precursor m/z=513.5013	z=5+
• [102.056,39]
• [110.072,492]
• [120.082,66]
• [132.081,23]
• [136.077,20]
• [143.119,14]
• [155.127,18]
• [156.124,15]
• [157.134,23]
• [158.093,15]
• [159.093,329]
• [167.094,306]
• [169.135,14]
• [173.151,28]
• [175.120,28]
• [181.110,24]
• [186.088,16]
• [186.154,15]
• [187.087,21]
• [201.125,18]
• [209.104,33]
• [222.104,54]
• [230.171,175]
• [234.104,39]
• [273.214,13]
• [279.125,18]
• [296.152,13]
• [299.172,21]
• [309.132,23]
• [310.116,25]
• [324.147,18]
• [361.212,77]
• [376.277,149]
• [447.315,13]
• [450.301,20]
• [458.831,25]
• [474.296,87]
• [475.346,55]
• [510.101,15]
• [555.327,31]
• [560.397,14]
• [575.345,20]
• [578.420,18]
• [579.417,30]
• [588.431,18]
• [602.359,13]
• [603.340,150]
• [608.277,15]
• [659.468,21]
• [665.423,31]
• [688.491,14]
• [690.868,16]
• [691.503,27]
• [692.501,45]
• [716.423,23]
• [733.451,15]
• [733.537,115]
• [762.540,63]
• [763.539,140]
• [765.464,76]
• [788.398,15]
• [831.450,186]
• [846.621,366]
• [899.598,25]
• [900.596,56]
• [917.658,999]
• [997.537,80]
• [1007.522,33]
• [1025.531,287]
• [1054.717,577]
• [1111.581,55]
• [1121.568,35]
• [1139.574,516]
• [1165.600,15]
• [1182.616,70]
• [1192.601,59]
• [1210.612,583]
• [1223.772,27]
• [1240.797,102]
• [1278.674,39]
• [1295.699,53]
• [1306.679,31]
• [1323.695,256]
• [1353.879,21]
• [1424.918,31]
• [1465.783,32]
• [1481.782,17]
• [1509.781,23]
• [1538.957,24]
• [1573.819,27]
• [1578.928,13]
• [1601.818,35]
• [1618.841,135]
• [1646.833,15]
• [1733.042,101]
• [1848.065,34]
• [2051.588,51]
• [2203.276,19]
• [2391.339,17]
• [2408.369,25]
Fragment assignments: 102.056 imm. E | 136.077 imm. Y | 158.093 y1-NH3 | 175.120 y1 | 230.171 tag ion | 361.212 y3 | 510.101 precursor-NH3^5 | 603.340 y5 | 716.423 y6 | 831.450 y7 | 1733.042 b10 | 1848.065 b11 | 2203.276 b14
Peptide call: [Acetyl]-K[TMT6plex]TK[TMT6plex]ELELYLNDLLEVSR [0.90]
Modified residues: acetylation on the N-terminus, a TMT 6/10/11-plex tag on K1 and a TMT 6/10/11-plex tag on K3
Molecular formula: C110[13C]8H197N25[15N]2O35
Monoisotopic mass: 2562.4674 Da
Precursor mass error: +1.0 ppm
Intensity explained: 11%
Backbone bonds with an ion: 5 of 16
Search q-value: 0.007
Taxon: Cupriavidus necator

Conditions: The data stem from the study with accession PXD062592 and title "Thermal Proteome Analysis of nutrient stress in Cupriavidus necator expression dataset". Source organism: Cupriavidus necator H16. The study examines how Cupriavidus necator H16 responds to nitrogen limitation, which induces PHA bioplastic production. Cells were grown 48 h in minimal gluconate medium with full or limited ammonium. They were compared by expression proteomics and by TMT-labelled thermal proteome profiling of intact cells across a heat gradient. Recorded for this sample: strain: H16; material: cells. Enzymatic digestion was performed using trypsin. Spectra were acquired on Q Exactive. Fragments with a clear isotope pattern were recalculated as singly charged ions.